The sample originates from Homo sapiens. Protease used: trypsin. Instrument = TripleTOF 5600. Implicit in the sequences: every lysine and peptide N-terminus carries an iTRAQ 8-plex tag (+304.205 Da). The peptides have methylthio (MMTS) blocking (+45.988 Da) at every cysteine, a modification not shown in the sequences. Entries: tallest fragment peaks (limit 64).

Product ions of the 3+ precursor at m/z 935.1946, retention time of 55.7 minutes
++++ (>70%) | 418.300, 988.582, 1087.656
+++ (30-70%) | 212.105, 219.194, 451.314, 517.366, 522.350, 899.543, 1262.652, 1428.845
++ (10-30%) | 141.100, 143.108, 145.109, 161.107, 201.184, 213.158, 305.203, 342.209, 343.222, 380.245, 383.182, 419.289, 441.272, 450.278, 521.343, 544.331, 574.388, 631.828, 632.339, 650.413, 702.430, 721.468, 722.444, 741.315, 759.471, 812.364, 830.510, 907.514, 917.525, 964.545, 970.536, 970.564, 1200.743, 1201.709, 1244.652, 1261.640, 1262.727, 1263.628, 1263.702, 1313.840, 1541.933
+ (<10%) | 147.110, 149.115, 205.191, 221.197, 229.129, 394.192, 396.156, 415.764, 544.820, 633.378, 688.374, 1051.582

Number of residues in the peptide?
23 residues in total.

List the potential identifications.
LVGQGASAVLLDLPNSGGEAQAK
Confidence in the match: high, 99%
Other contenders: none in contention

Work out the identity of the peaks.
212.11 -> internal-PN | 418.30 -> b1+ | 441.27 -> internal-VLLD | 451.31 -> y1+ | 517.37 -> b2+ | 522.35 -> y2+ | 574.39 -> b3+ | 631.83 -> y10++ | 633.38 -> y3-NH3+ | 650.41 -> y3+ | 688.37 -> y11++ | 759.47 -> b5+ | 830.51 -> b6+ | 899.54 -> b7-H2O+ | 907.51 -> y6+ | 917.53 -> b7+ | 964.55 -> y7+ | 970.56 -> b8-H2O+ | 988.58 -> b8+ | 1051.58 -> y8+ | 1087.66 -> b9+ | 1200.74 -> b10+ | 1244.65 -> y10-H2O+ | 1262.65 -> y10+ | 1428.85 -> b12+ | 1541.93 -> b13+

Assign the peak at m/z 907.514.
m/z 907.514 is y6+: the last 6 residues (GEAQAK), charge 1+.

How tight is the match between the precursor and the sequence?
We calculate m/z 935.1973, so the error is -2.9 ppm.